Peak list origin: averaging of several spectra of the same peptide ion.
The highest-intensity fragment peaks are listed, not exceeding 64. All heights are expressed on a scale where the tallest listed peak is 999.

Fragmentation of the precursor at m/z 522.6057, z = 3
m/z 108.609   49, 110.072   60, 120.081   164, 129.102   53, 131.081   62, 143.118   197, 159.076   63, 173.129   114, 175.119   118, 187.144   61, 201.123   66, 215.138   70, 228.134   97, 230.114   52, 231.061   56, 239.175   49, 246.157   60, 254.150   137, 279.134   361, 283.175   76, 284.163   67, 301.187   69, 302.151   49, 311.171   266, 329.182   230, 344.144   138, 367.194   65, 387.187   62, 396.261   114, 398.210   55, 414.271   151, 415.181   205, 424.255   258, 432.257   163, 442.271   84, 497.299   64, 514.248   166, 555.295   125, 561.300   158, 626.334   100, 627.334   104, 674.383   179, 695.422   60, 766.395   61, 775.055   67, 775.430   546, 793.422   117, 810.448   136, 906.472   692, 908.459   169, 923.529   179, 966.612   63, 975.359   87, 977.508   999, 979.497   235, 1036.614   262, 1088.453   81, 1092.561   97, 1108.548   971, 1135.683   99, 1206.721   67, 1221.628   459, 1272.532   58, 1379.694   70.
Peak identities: 175.119 is y1 +R; 246.157 is y2 +A; 432.257 is y4 +SV; 561.300 is y5 +E; 674.383 is y6 +L; 775.430 is y7 +T; 906.472 is y8 +M; 977.508 is y9 +A; 228.134 is b3 +GLG; 329.182 is b4 +T; 442.271 is b5 +L; 311.171 is b4-H2O; 424.255 is b5-H2O; 143.118 is a2; 301.187 is a4; 414.271 is a5; 131.081 is int GT-CO; 159.076 is int GT; 187.144 is int TL-CO; 215.138 is int TL; 387.187 is int ESVA
Matches:
* GLGTLM[Oxidation]AMTLESVAR | 80%
* GLGTLMAM[Oxidation]TLESVAR | 20%
Protein's organism: Escherichia coli

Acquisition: Sample organism: Escherichia coli. Fragmentation = HCD.